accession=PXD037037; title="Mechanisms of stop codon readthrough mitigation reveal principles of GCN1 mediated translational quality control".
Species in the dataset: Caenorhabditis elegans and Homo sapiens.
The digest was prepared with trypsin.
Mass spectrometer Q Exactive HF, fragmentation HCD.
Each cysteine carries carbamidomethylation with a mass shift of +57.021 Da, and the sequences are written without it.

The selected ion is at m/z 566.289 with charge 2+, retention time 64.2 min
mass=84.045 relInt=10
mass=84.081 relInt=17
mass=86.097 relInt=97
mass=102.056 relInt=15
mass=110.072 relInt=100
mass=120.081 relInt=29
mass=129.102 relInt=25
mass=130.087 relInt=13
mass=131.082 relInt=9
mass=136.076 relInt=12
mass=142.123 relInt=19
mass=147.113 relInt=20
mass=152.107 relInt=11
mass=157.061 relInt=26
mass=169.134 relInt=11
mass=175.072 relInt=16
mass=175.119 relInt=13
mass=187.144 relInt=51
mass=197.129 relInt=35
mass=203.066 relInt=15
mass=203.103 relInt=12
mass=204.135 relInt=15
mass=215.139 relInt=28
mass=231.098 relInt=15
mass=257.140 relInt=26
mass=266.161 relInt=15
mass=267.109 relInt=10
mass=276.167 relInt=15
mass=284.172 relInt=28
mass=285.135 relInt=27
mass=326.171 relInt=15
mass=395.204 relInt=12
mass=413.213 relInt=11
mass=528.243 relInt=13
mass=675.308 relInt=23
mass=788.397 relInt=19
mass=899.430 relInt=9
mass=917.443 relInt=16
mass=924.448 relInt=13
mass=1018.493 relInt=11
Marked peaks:
84.045 → E-18 immonium
84.081 → K-17 immonium
86.097 → L/I immonium
102.056 → E immonium
110.072 → H immonium
120.081 → F immonium
129.102 → y1-18
130.087 → y1-17
147.113 → y1
187.144 → a2
197.129 → b2-18
203.103 → internal-TE-28
215.139 → b2
231.098 → internal-TE
266.161 → y2-18
267.109 → internal-EH
284.172 → y2
326.171 → b3-18
395.204 → y3-18
413.213 → y3
528.243 → y4
675.308 → y5
788.397 → y6
899.430 → y7-18
917.443 → y7
1018.493 → y8
Candidates, best first:
1. LTELFDEHK (99%)
PTMs: none; Formula: C51H78N12O17; Calculated mass: 1130.5608 Da; Share of listed intensity explained: 74%; Bond coverage: 8 of 8; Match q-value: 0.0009; Protein match: Acyltransferase (CELE_Y53G8B.2, Q9N4S3); Residues: 318-326; Species: Caenorhabditis elegans; Measured neutral mass: 1130.563 Da; Order not shown by the fragments: none